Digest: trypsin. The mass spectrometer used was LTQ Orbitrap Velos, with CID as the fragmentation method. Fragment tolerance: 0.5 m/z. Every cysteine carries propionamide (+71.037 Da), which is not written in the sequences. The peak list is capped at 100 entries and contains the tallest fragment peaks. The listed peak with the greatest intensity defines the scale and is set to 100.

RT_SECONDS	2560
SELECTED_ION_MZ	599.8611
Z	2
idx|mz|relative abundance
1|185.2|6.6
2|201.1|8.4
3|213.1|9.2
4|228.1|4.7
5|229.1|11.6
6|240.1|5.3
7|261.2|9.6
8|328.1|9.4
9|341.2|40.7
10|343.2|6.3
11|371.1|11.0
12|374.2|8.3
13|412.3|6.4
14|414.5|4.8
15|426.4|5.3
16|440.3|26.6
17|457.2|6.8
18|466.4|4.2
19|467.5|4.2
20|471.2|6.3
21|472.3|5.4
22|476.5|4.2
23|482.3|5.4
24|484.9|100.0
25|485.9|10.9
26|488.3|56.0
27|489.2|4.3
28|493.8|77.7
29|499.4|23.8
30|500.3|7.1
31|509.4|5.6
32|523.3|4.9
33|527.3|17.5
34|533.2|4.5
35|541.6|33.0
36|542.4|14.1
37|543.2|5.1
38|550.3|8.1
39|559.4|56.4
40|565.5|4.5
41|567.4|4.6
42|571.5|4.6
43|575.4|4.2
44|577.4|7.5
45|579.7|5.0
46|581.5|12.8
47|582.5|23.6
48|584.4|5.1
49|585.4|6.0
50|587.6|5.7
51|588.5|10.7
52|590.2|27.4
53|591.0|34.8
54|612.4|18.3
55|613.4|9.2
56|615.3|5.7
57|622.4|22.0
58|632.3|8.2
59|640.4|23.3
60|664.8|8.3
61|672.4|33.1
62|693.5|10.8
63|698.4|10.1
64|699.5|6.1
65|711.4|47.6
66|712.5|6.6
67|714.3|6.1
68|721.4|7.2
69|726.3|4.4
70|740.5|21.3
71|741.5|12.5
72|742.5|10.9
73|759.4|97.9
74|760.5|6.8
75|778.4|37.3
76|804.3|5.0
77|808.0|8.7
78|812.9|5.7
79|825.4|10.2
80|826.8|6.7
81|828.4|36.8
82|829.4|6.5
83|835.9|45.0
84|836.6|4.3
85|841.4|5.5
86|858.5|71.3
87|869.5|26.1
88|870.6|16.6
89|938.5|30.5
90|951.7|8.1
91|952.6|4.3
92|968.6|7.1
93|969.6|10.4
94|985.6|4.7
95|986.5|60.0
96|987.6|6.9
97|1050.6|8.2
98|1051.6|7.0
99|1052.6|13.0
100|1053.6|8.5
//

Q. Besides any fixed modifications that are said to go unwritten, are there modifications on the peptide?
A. No.

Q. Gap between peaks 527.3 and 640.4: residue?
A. That is a gap of 113.1, so it matches leucine or isoleucine (L/I) (residue mass 113.1).

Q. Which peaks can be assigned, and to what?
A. 261.2 = y2, 374.2 = y3, 488.3 = y4, 559.4 = y5, 672.4 = y6, 759.4 = y7, 858.5 = y8, 986.5 = y9, 493.8 = y9²⁺, 550.3 = y10²⁺, 213.1 = b2, 341.2 = b3, 440.3 = b4, 527.3 = b5, 640.4 = b6, 711.4 = b7, 825.4 = b8, 938.5 = b9, 1052.6 = b10, 471.2 = y4-NH3, 841.4 = y8-NH3, 968.6 = y9-H2O, 509.4 = b5-H2O, 622.4 = b6-H2O, 693.5 = b7-H2O, 185.2 = a2, 412.3 = a4, 499.4 = a5, 612.4 = a6, 591.0 = precursor-H2O²⁺, 489.2 = y4+i, 712.5 = b7+i, 760.5 = y7+i, 987.6 = y9+i, 1053.6 = b10+i

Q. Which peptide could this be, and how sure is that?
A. VIQVSLANINK
Confidence in the match: near certain, 99%
Runners-up: none

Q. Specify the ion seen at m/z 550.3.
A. The peak at m/z 550.3 comes from y10²⁺, that is, the last 10 residues (IQVSLANINK), charge 2+.

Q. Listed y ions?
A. y2, y3, y4, y5, y6, y7, y8, y9 and y10.